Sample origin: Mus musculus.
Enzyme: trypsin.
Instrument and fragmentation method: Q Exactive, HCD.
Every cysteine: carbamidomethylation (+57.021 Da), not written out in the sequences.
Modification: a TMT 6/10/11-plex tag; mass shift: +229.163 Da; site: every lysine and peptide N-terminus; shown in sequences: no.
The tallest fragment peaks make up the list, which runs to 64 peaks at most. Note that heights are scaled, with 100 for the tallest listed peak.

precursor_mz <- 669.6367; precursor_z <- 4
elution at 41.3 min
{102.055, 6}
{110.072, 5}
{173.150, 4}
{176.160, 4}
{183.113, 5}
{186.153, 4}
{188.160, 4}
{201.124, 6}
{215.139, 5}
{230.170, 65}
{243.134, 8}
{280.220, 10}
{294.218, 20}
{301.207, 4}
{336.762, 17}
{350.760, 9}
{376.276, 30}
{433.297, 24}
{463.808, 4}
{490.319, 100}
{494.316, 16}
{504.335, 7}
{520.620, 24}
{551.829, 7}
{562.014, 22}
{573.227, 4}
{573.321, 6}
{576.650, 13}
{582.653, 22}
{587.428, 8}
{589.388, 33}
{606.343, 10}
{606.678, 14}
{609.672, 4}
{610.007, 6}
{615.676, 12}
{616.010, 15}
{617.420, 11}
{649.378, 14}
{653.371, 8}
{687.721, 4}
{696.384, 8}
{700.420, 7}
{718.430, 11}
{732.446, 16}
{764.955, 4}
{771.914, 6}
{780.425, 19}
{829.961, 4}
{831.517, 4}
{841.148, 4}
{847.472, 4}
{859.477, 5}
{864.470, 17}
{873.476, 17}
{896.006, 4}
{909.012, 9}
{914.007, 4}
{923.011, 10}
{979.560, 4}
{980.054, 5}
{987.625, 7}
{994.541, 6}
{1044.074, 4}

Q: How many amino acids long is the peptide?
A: Its length is 19 residues.

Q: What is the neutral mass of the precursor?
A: 2674.518 Da = 4 × (m/z − 1.00728).

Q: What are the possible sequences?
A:
#1 ATLKDDRGQ[Deamidated]DVSVLEVGGK (prob. 0.90)
#2 ATLKDDR[Deamidated]GQDVSVLEVGGK (prob. 0.05)
These differ only in where the modification sits.

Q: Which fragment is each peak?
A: immonium E (102.055), int(TL) (215.139), cleaved tag (230.170), int(LE) (243.134), b1 (301.207), y1 (376.276), y2 (433.297), y3 (490.319), b5^2 (494.316), b10^3 (520.620), b6^2 (551.829), b12^3 (582.653), y4 (589.388), b13^3 (615.676), b13^3 M+1 (616.010), b14^3 (653.371), b15^3 (696.384), y5-H2O (700.420), y5 (718.430), b10-NH3^2 (771.914), b10^2 (780.425), b11^2 (829.961), y6 (831.517), b12-H2O^2 (864.470), b12^2 (873.476), b13-H2O^2 (914.007), b13^2 (923.011), b14^2 (979.560), b14^2 M+1 (980.054), b5 (987.625), b15^2 (1044.074)

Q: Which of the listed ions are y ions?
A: y1, y2, y3, y4, y5 and y6.

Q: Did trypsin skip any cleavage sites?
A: 2 skipped, after K4 and R7.

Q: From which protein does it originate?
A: Myomesin 2 (Myom2, Q14BI5), residues 1200 to 1218.

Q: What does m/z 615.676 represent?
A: The identity of the m/z 615.676 peak is b13^3: the first 13 residues (ATLKDDRGQDVSV), charge 3+.